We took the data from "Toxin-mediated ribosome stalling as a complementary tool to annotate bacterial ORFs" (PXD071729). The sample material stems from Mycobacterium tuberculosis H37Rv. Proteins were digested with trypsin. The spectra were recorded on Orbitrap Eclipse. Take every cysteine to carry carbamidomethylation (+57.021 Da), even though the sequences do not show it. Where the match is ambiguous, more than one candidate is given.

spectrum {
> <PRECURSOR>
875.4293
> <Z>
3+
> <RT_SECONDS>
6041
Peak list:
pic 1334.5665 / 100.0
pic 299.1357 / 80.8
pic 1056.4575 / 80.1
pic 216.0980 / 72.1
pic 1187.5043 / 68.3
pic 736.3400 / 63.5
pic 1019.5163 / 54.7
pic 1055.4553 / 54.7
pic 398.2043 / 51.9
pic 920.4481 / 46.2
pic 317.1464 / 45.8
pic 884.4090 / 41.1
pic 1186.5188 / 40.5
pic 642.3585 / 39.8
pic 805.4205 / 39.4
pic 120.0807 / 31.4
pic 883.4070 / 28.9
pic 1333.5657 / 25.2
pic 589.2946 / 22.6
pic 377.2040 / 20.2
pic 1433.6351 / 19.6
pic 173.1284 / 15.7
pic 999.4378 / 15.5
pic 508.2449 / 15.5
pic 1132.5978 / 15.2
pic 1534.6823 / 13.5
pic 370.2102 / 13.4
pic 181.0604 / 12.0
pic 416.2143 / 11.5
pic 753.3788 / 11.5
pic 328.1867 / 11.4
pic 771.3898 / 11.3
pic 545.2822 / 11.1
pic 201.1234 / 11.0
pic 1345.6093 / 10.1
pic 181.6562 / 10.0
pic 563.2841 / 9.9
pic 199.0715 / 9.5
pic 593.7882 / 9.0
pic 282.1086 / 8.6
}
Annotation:
* 642.3585 = y6
* 805.4205 = y7 +Y
* 920.4481 = y8 +D
* 1019.5163 = y9 +V
* 1132.5978 = y10 +I
* 771.3898 = b8
* 1345.6093 = b14
* 753.3788 = b8-H2O
* 328.1867 = internal IVD
* 120.0807 = F immonium
Top candidate: SPVADTTVTVDSDGFIVDYPGLAER
How sure: fairly confident
Competing matches: nothing close
Formula: C115H178N28O42
Calculated monoisotopic mass: 2623.2653 Da
Precursor error: +0.3 ppm
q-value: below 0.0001
Probably co-isolated: SQTVFMGDFPMMTEK, charge 2, m/z 874.89; its peaks: b2 216.0980, b3 317.1464, y3 377.2040, b4 416.2143, y4 508.2449, b5 563.2841, y6 736.3400, y7 883.4070, y9 1055.4553, y11 1333.5657